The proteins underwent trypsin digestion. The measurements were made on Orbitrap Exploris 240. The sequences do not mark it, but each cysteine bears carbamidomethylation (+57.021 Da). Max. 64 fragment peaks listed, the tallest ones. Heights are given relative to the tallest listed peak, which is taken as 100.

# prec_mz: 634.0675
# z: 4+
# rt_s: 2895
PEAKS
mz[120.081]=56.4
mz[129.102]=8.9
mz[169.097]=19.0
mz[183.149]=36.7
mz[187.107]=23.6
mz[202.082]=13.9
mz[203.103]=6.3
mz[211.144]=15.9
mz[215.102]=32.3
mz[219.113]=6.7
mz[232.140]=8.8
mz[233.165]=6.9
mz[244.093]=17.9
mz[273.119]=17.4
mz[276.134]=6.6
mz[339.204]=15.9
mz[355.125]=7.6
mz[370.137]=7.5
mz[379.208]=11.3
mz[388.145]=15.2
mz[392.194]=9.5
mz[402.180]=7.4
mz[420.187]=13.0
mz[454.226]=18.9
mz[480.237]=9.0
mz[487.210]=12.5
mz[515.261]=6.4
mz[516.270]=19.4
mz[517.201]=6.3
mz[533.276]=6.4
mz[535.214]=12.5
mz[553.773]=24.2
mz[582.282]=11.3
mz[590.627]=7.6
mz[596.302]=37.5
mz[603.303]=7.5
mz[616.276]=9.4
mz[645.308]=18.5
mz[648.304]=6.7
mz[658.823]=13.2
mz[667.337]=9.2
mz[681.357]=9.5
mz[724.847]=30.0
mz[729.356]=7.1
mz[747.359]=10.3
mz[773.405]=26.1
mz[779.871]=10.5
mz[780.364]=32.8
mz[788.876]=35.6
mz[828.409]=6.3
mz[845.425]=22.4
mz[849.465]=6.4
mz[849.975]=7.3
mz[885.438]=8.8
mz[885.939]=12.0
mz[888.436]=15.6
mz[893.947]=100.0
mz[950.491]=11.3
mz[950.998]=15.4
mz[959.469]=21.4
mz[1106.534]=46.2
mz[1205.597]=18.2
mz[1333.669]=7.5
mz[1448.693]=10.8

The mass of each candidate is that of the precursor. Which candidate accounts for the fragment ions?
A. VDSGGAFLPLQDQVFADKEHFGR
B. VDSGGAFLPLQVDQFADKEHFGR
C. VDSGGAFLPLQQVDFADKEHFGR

A

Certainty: secure, 99%
Peaks accounted for:
| m/z | ion |
|---|---|
| 893.947 | y15^2 |
| 120.081 | imm F |
| 1106.534 | y9 |
| 596.302 | y15^3 |
| 183.149 | int. LP-CO |
| 788.876 | y13^2 |
| 780.364 | y13-NH3^2 |
| 215.102 | b2 |
| 724.847 | y12^2 |
| 773.405 | y6 |
| 553.773 | y9^2 |
| 187.107 | a2 |
| 845.425 | y14^2 |
| 959.469 | y8 |
| 516.270 | y4 |
| 454.226 | int. PLQD |
| 645.308 | y5 |
| 1205.597 | y10 |
| 244.093 | int. QD |
| 273.119 | int. SGGA |
| 211.144 | int. LP |
| 339.204 | int. PLQ |
| 888.436 | y7 |
| 950.998 | y16^2 isotope |
| 202.082 | int. SGG |
| 658.823 | y11-NH3^2 |
| 487.210 | b6 |
| 885.939 | y15-NH3^2 isotope |
| 950.491 | y16^2 |
| 379.208 | y3 |
| 1448.693 | y12 |
| 779.871 | y13-H2O^2 |
| 747.359 | b8 |
| 681.357 | int. PLQDQV |
| 616.276 | b7-H2O |
| 667.337 | y11^2 |
| 480.237 | y8^2 |
| 232.140 | y2 |
| 885.438 | y15-NH3^2 |
| 1333.669 | y11 |
| 603.303 | y10^2 |
| 729.356 | b8-H2O |
| 219.113 | int. AF |
| 276.134 | int. GAF |